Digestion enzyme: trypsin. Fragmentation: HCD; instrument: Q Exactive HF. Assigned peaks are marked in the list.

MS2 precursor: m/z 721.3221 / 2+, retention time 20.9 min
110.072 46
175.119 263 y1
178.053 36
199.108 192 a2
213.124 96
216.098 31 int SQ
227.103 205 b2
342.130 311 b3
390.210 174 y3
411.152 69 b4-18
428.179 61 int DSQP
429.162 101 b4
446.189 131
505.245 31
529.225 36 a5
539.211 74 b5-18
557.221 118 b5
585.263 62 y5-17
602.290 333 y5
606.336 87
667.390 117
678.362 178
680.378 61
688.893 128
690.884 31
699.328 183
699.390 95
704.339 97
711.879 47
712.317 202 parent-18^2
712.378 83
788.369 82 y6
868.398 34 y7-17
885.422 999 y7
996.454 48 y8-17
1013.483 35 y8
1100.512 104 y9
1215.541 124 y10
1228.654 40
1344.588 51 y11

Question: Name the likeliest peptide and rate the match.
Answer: PEDSQPWPDQSR
Chance of being right: 0.99

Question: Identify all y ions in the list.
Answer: y1, y3, y5, y6, y7, y8, y9, y10 and y11.